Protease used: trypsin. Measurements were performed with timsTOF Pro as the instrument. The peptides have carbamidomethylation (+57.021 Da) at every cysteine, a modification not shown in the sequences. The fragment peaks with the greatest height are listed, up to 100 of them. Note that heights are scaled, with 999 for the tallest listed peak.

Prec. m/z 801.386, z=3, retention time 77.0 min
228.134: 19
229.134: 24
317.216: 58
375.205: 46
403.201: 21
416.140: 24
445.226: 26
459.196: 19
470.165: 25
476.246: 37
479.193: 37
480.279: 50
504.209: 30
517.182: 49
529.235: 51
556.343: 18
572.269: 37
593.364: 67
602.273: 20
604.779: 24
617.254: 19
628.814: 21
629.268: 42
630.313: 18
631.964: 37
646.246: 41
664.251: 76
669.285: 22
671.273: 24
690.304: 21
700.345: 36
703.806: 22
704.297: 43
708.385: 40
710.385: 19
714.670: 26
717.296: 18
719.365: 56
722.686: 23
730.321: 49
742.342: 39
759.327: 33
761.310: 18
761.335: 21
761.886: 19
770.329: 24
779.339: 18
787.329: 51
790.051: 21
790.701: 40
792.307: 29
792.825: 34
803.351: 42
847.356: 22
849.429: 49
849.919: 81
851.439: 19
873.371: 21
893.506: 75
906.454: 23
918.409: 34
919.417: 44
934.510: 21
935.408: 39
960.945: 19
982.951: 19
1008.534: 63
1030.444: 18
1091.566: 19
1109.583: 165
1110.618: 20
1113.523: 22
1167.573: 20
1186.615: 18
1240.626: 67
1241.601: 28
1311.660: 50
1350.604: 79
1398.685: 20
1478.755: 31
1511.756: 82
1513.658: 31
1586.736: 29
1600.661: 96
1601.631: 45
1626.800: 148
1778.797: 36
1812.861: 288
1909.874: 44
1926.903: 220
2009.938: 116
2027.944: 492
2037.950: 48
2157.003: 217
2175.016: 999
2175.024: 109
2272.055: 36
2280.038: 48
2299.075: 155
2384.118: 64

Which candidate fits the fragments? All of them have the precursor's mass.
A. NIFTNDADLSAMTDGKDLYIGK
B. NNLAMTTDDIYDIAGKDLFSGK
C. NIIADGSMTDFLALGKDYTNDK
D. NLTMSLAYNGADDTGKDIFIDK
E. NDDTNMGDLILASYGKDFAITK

Answer: A, NIFTNDADLSAMTDGKDLYIGK.

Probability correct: 0.99
Assignments:
y3 317.22
y4 480.28
y5 593.36
y6 708.39
y8 893.51
y9 1008.53
y10 1109.58
y11 1240.63
y12 1311.66
y13 1398.69
y14 1511.76
y15 1626.80
y16^2 849.43
y17 1812.86
y18 1926.90
y19 2027.94
y20 2175.02
b2 228.13
b3 375.21
b4 476.25
y10-H2O 1091.57
y18-NH3 1909.87
y19-H2O 2009.94
y20-H2O 2157.00
b7-NH3 759.33
b8-H2O 873.37
LSAM internal 403.20
NDAD internal 416.14